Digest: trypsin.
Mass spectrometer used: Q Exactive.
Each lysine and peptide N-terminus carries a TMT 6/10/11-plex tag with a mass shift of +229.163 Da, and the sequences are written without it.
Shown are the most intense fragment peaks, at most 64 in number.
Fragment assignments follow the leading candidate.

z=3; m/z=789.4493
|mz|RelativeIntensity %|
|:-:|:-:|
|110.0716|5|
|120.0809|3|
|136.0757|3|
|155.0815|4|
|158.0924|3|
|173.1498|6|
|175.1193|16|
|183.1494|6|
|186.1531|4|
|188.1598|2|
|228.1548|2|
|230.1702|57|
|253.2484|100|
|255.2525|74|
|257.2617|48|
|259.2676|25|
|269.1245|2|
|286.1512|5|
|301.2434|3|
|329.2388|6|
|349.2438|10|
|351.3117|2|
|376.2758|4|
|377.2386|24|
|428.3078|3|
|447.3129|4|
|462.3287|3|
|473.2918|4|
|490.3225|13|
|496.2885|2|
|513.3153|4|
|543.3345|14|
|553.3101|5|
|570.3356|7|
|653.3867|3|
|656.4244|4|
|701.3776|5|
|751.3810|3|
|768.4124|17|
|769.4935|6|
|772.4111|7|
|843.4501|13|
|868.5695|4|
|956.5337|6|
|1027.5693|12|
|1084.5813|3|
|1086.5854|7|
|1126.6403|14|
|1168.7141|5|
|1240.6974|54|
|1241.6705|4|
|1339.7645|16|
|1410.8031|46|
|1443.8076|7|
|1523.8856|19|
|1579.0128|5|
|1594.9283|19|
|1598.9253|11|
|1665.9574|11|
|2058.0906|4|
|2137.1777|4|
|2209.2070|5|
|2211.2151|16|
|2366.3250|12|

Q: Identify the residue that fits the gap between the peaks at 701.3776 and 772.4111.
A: They sit 71.0335 apart, and that matches alanine (A) (residue mass 71.0371).

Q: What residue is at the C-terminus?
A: It is arginine (R).

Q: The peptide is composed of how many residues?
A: 17 residues long.

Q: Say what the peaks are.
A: 175.1193 is y1; 513.3153 is y4; 570.3356 is y5; 701.3776 is y6; 772.4111 is y7; 843.4501 is y8; 956.5337 is y9; 1027.5693 is y10; 1126.6403 is y11; 1241.6705 is y12; 1598.9253 is y13; 377.2386 is b1; 490.3225 is b2; 653.3867 is b3; 768.4124 is b4; 1240.6974 is b6; 1339.7645 is b7; 1410.8031 is b8; 1523.8856 is b9; 1594.9283 is b10; 1665.9574 is b11; 158.0924 is y1-17; 286.1512 is y2-17; 496.2885 is y4-17; 553.3101 is y5-17; 349.2438 is a1; 462.3287 is a2; 2366.3250 is prec; 155.0815 is int(GP); 473.2918 is int(DK); 751.3810 is int(YDKD); 120.0809 is F immonium; 136.0757 is Y immonium; 230.1702 is tag ion

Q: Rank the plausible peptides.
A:
1) FIYDKDVAIAAMGPIQR (99%)

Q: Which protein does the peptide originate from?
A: mitochondrial processing peptidase (KIW84_034697, A0A9D4Y4M4, Pisum sativum), residues 500 to 516.

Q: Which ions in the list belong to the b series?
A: b1, b2, b3, b4, b6, b7, b8, b9, b10 and b11.

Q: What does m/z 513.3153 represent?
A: The ion observed at m/z 513.3153 is y4. It represents the last 4 residues (PIQR), charge 1+.

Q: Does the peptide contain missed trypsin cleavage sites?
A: The enzyme failed to cut after K5, giving a count of 1.